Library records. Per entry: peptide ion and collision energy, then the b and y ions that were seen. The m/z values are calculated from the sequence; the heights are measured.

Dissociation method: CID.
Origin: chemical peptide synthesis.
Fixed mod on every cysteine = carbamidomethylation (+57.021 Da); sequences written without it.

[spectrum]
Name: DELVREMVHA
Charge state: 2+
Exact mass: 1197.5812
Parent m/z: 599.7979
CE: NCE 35
227.114	6 [y2]
245.077	2 [b2]
307.169	1 [b5++]
326.182	2 [y3]
358.161	2 [b3]
421.221	1 [y7++]
437.210	1 [b7++]
457.223	2 [y4]
457.229	2 [b4]
477.763	5 [y8++]
542.284	39 [y9++]
555.274	100 [b9++]
586.265	4 [y5]
613.330	2 [b5]
742.366	5 [y6]
742.373	5 [b6]
841.435	3 [y7]
873.413	5 [b7]
954.519	2 [y8]
972.482	34 [b8]
1083.562	1 [y9]
1109.541	1 [b9]

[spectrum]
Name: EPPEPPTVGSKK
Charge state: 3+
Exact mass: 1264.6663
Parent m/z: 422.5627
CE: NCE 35
147.113	1 [y1]
210.134	2 [y4++]
227.103	5 [b2]
275.208	1 [y2]
324.155	1 [b3]
358.719	1 [y7++]
362.240	1 [y3]
407.245	34 [y8++]
453.198	1 [b4]
471.766	7 [y9++]
518.330	1 [y5]
520.293	100 [y10++]
560.288	1 [b11++]
568.819	1 [y11++]
647.304	1 [b6]
716.430	1 [y7]
813.483	1 [y8]

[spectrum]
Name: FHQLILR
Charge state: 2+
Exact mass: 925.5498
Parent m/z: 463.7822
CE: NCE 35
175.119	3 [y1]
263.642	1 [b4++]
285.135	78 [b2]
288.203	5 [y2]
320.184	1 [b5++]
376.726	1 [b6++]
390.248	54 [y6++]
401.287	8 [y3]
413.193	15 [b3]
514.371	29 [y4]
526.277	4 [b4]
639.361	4 [b5]
642.430	100 [y5]
752.445	4 [b6]
779.489	1 [y6]

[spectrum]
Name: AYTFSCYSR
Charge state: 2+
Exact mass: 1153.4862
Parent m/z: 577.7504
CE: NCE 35
175.119	2 [y1]
235.108	22 [b2]
262.151	9 [y2]
293.126	1 [y4++]
336.155	27 [b3]
410.176	1 [y6++]
425.214	9 [y3]
460.700	43 [y7++]
483.224	8 [b4]
542.232	8 [y8++]
570.256	15 [b5]
585.245	17 [y4]
672.277	56 [y5]
730.286	4 [b6]
819.345	54 [y6]
893.350	5 [b7]
920.393	100 [y7]
980.382	5 [b8]

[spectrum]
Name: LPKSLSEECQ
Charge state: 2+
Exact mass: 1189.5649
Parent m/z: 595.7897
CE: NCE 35
211.144	3 [b2]
270.181	1 [b5++]
307.107	19 [y2]
339.239	8 [b3]
378.219	1 [b7++]
426.271	5 [b4]
436.150	7 [y3]
442.740	3 [b8++]
490.721	3 [y8++]
522.755	18 [b9++]
539.248	100 [y9++]
539.355	100 [b5]
565.192	9 [y4]
626.387	15 [b6]
652.224	18 [y5]
755.430	29 [b7]
765.308	3 [y6]
852.340	13 [y7]
884.472	41 [b8]
980.435	13 [y8]
1044.503	41 [b9]
1077.488	6 [y9]